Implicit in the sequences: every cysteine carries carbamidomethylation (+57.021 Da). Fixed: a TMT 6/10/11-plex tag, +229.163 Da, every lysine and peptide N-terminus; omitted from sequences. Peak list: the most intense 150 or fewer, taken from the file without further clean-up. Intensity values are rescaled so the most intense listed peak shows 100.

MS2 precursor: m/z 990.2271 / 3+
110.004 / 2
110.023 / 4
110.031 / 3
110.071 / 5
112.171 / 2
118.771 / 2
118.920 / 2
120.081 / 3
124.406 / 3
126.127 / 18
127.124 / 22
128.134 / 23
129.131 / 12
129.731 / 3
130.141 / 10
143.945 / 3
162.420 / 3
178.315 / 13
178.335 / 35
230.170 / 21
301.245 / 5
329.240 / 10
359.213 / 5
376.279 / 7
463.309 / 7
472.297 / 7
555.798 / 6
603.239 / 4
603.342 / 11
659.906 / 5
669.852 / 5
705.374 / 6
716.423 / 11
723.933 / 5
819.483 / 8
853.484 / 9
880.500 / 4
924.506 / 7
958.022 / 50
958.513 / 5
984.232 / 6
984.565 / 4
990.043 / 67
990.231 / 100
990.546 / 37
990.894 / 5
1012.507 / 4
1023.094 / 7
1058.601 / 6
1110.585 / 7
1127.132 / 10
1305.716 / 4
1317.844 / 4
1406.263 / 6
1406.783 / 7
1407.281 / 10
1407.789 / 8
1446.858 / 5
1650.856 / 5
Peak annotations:
ion	m/z
y1	376.279
y2	463.309
y5	819.483
y8²⁺	659.906
y9	1446.858
y9²⁺	723.933
y15²⁺	1023.094
y16²⁺	1058.601
y17²⁺	1127.132
y20²⁺	1305.716
b1	359.213
b2	472.297
b3	603.342
b4	716.423
b5	853.484
b6	924.506
b8	1110.585
b8²⁺	555.798
b10²⁺	669.852
b11²⁺	705.374
b13	1650.856
prec-H2O³⁺	984.232
prec³⁺	990.231
immonium H	110.071
tag ion	230.170
reporter ion	126.127
reporter ion	127.124
reporter ion	128.134
reporter ion	129.131
reporter ion	130.141
prec-H2O³⁺+i	984.565
ID: ELMLHAADVEALQAAKEQVSK, 99%
PTMs: only the fixed ones | Molecular formula: C122[13C]12H225N30[15N]3O39S | Error: -2.6 ppm | Cleavages seen: 14 of 20 | From protein: Nucleoprotein TPR (TPR, P12270) | Location: 1085-1105 | Species: Homo sapiens

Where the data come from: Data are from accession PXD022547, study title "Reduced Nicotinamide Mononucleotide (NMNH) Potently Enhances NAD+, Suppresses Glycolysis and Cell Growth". Species sampled: Homo sapiens. The sample: material: cultured cells. The digest was prepared with trypsin. MS2 spectra: HCD, acquired on Orbitrap Fusion Lumos.